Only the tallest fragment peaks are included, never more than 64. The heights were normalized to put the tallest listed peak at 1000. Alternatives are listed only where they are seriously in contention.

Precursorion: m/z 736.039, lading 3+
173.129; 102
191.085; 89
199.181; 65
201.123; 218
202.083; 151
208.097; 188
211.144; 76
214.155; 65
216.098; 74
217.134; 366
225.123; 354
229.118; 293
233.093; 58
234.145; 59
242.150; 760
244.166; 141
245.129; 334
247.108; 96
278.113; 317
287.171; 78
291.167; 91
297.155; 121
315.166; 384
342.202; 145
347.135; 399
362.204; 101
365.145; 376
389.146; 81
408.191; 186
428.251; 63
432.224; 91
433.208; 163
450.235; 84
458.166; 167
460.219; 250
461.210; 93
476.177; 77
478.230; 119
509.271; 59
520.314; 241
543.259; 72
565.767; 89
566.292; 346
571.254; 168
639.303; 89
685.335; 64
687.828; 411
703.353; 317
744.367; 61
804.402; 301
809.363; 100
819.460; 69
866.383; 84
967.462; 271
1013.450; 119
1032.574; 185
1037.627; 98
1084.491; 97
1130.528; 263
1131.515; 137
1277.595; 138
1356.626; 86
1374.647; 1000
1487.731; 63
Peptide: LQYNSLIPFYYTHGFAGSK, 0.99
Chemical formula: C106H148N24O28 | Matched intensity: 72% | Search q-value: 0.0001 | Source protein: Carboxypeptidase (CELE_Y16B4A.2, K8ESM2) | Location: 221-239 | Residues whose order the peaks leave open: L1-Q2, Y3-L6, S18-K19
Annotation: 1374.647 is y12; 242.150 is b2; 687.828 is y12(2+); 347.135 is internal YNS-H2O; 315.166 is internal NSL; 365.145 is internal YNS; 217.134 is internal PF-CO; 225.123 is b2-NH3; 566.292 is y6; 245.129 is internal PF; 703.353 is y7; 278.113 is internal YN; 804.402 is y8; 967.462 is y9; 1130.528 is y10; 201.123 is internal SL; 408.191 is internal PFY; 571.254 is internal PFYY; 202.083 is internal NS; 1277.595 is y11; 297.155 is internal NSL-H2O; 478.230 is internal YNSL; 173.129 is internal SL-CO; 362.204 is y4; 809.363 is internal PFYYTH; 291.167 is y3; 565.767 is y10(2+); 639.303 is y11(2+); 1356.626 is y12-H2O; 211.144 is internal IP; 216.098 is internal AGS; 214.155 is a2; 685.335 is y7-H2O; 1487.731 is y13; 428.251 is internal NSLI; 744.367 is y13(2+); 509.271 is y5; 234.145 is y2

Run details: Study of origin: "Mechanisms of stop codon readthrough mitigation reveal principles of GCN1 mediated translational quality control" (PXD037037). Species listed for the study: Caenorhabditis elegans and Homo sapiens. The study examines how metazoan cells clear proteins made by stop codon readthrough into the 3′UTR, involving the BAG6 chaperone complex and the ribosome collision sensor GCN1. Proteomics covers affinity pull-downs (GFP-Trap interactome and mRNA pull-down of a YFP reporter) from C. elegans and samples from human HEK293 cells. Proteins were cut into peptides with trypsin. Instrument: Q Exactive HF, HCD.